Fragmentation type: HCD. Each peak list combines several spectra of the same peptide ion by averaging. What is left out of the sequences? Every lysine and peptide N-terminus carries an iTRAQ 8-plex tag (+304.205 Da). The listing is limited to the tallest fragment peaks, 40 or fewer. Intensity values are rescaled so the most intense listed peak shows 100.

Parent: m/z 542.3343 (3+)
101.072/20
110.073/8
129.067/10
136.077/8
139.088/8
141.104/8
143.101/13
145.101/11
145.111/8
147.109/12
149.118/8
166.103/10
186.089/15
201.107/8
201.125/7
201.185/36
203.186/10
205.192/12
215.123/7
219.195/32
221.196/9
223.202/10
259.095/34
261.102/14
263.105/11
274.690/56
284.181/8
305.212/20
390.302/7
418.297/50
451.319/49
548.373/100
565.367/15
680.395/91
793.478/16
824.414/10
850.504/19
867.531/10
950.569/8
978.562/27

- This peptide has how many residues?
  Residue count: 9.

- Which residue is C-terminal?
  That is lysine (K).

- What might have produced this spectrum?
  LFDLGQVPK - confident, 99%

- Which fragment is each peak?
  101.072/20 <Imm-Q>
110.073/8 <unassigned>
129.067/10 <unassigned>
136.077/8 <unassigned>
139.088/8 <unassigned>
141.104/8 <unassigned>
143.101/13 <unassigned>
145.101/11 <unassigned>
145.111/8 <unassigned>
147.109/12 <unassigned>
149.118/8 <unassigned>
166.103/10 <unassigned>
186.089/15 <int. GQ>
201.107/8 <unassigned>
201.125/7 <unassigned>
201.185/36 <unassigned>
203.186/10 <unassigned>
205.192/12 <unassigned>
215.123/7 <unassigned>
219.195/32 <unassigned>
221.196/9 <unassigned>
223.202/10 <unassigned>
259.095/34 <unassigned>
261.102/14 <unassigned>
263.105/11 <int. FD>
274.690/56 <y2^2>
284.181/8 <unassigned>
305.212/20 <tag ion>
390.302/7 <a1>
418.297/50 <b1>
451.319/49 <y1>
548.373/100 <y2>
565.367/15 <b2>
680.395/91 <b3>
793.478/16 <b4>
824.414/10 <unassigned>
850.504/19 <b5>
867.531/10 <unassigned>
950.569/8 <a6>
978.562/27 <b6>

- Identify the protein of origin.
  OriC-binding nucleoid-associated protein (cnu, P64467), residues 56 to 64.

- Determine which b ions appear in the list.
  b1, b2, b3, b4, b5 and b6.